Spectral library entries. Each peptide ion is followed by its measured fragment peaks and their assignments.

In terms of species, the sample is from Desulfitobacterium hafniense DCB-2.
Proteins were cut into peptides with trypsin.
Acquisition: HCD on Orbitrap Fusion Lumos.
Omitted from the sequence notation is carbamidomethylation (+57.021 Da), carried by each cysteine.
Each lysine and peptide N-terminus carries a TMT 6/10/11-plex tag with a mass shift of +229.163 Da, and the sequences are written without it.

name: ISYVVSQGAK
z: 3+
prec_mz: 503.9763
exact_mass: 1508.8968
peak_list:
  101.072: 6  # imm. Q
  105.066: 8
  110.072: 17
  136.076: 9  # imm. Y
  175.120: 7
  181.062: 6
  216.099: 12  # internal SQ
  230.172: 61  # whole tag
  262.663: 9
  301.246: 6
  307.697: 8
  315.261: 9  # a1+
  329.241: 6
  343.257: 15  # b1+
  344.216: 8
  366.161: 8
  376.278: 56  # y1+
  387.258: 7
  412.279: 6  # b2-H2O+
  415.253: 18
  430.289: 38  # b2+
  447.316: 23  # y2+
  565.359: 22  # a3+
  575.343: 12  # b3-H2O+
  593.353: 100  # b3+
  615.370: 18  # y4-NH3+
  632.398: 12  # y4+
  664.427: 18  # a4+
  678.426: 7
  679.432: 11
  692.422: 88  # b4+
  719.429: 21  # y5+
  731.314: 10
  791.491: 15  # b5+
  792.494: 15  # b5+ 13C
  849.545: 8
  850.542: 10
  853.551: 6
  860.513: 5  # b6-H2O+
  861.516: 6  # b6-H2O+ 13C
Estimated probability: 0.99

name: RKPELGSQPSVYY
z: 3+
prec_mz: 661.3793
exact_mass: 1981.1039
peak_list:
  119.050: 7
  136.076: 100  # imm. Y
  157.098: 4  # internal PS-CO
  165.055: 9
  167.082: 6  # internal PS-H2O
  178.254: 5
  182.082: 14  # y1+
  185.093: 6  # internal PS
  230.171: 9  # whole tag
  235.145: 4
  345.146: 12  # y2+
  415.271: 4
  442.950: 17
  446.278: 4
  452.281: 19
  485.319: 8  # b4++
  507.640: 10
  570.372: 5  # b6++
  599.891: 10
  604.883: 7  # b7-H2O++
  613.889: 17  # b7++
  622.402: 12
  655.410: 6
  663.921: 33
  668.912: 6  # b8-H2O++
  669.407: 12  # b8-NH3++
  677.918: 47  # b8++
  726.445: 10  # b9++
  747.453: 7
  752.443: 5
  754.954: 4
  755.963: 19
  756.465: 20
  760.956: 24  # b10-H2O++
  769.961: 20  # b10++
  770.462: 23  # b10++ 13C
  805.499: 9
  1326.832: 7  # a8+
  1354.828: 5  # b8+
  1366.783: 5
Estimated probability: 0.99